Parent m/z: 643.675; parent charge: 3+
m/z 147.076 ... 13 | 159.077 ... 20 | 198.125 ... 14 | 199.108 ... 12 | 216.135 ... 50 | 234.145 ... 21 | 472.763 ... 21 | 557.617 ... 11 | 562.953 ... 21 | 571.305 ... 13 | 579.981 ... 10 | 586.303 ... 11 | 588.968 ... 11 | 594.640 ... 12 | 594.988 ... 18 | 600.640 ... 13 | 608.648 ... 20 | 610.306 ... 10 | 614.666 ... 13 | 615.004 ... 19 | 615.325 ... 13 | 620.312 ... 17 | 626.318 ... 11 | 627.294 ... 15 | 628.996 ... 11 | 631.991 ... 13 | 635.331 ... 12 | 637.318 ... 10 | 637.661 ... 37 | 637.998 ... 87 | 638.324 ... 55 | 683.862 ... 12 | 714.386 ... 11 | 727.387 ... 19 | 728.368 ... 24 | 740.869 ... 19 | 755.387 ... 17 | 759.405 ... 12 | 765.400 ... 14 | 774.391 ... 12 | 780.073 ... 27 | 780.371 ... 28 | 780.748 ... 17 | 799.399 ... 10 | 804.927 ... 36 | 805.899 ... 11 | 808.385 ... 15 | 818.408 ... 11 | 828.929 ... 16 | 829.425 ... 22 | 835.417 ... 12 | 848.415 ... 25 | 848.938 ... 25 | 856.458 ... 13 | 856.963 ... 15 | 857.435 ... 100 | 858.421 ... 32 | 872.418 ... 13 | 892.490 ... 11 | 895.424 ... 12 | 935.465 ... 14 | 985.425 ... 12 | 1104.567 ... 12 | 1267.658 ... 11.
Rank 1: SKGFGGKYGIDKDKVDKS - 90%
Share of listed intensity explained: 37% | Bonds covered: 6 of 17 | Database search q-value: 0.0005 | From protein: Src substrate cortactin (CTTN, Q14247) | Protein positions: 192-209 | Organism: Homo sapiens | Measured neutral mass: 1928.003 Da | Residues whose order the peaks leave open: G5-K7, Y8-D16, K17-S18
Ion assignments: [(857.435, "y16++"), (637.998, "precursor-NH3+++"), (216.135, "b2"), (637.661, "precursor-H2O+++"), (848.938, "y16-NH3++"), (829.425, "y15++ iso1"), (234.145, "y2"), (615.004, "y17+++ iso1"), (755.387, "y14++"), (828.929, "y15++"), (808.385, "b8-NH3"), (198.125, "b2-H2O"), (614.666, "y17+++"), (199.108, "b2-NH3"), (1267.658, "y11")]

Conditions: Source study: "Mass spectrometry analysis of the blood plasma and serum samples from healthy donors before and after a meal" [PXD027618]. Sample species: Homo sapiens. Healthy donors gave serum before a meal and 3, 5, 7 and 9 h after a meal to follow how microbiota-derived (non-human) peptides in the bloodstream change over time after food intake. Serum peptidomes were searched against a combined human and human-microbiota protein database. Recorded for this sample: material: blood serum; clinical group: healthy; extract: endogenous peptides (below 10 kDa ultrafiltrate, C18 desalted). Digestion protocol: none (no protease). MS/MS acquired on Q Exactive HF.